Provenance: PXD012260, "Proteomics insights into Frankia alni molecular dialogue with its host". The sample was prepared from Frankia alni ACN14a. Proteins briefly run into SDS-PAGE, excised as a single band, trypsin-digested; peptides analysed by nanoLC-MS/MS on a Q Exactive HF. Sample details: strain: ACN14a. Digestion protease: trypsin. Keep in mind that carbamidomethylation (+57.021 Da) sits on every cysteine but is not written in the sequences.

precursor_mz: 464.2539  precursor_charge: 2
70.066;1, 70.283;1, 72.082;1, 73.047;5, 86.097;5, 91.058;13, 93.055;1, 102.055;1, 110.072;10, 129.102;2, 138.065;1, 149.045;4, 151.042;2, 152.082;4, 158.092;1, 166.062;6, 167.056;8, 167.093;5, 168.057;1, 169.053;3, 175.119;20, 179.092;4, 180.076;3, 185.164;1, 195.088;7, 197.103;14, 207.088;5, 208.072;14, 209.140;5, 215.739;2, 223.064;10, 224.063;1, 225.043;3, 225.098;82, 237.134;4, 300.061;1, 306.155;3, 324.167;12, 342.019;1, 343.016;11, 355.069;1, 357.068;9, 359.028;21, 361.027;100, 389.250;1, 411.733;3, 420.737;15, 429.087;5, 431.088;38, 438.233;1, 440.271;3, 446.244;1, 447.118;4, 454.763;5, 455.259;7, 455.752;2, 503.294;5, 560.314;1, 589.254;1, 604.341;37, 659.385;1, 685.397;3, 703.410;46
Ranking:
  SHVTNTIR (confidence 0.99)
Formula: C38H66N14O13; Calculated monoisotopic mass: 926.4934 Da; Precursor mass error: -0.1 ppm; Cleavages seen: 6 of 7; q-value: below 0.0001; Species: Frankia alni; Measured neutral mass: 926.493 Da
Fragment matches: 175.119 is y1; 389.250 is y3; 503.294 is y4; 604.341 is y5; 703.410 is y6; 420.737 is y7^2; 225.098 is b2; 324.167 is b3; 158.092 is y1-NH3; 685.397 is y6-H2O; 411.733 is y7-H2O^2; 207.088 is b2-H2O; 306.155 is b3-H2O; 197.103 is a2; 209.140 is internal HV-CO; 237.134 is internal HV; 72.082 is Imm-V; 86.097 is Imm-L/I; 110.072 is Imm-H